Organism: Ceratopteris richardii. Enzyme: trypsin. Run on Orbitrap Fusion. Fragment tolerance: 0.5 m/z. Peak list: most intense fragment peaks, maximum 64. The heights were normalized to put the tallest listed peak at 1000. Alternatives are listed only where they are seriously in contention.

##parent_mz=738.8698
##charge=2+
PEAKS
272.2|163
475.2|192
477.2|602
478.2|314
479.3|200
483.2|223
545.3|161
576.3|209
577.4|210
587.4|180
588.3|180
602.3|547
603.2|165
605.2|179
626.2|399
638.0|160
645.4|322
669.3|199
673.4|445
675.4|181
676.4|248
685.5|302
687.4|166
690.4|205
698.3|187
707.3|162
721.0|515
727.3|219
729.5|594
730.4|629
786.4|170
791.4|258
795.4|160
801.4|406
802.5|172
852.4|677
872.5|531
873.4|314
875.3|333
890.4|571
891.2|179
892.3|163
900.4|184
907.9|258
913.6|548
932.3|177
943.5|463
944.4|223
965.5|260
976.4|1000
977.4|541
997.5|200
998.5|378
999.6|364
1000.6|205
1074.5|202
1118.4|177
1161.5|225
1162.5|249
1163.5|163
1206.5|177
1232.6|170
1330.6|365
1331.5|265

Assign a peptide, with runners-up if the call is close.
DSLSMAAQAGGELVK, high, 99%

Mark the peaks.
ion	m/z
y5	545.3
y6	602.3
y6 13C	603.2
b6	605.2
y13^2	638.0
y7	673.4
b7	676.4
parent-H2O^2	729.5
b8-H2O	786.4
y8	801.4
y8 13C	802.5
y9	872.5
y9 13C	873.4
b9	875.3
b10	932.3
y10	943.5
y10 13C	944.4
y11	1074.5
b12	1118.4
y12	1161.5
b14	1330.6
b14 13C	1331.5

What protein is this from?
phosphoribosylformylglycinamidine synthase (KP509_32G050500, A0A8T2QUX2), residues 891 to 905.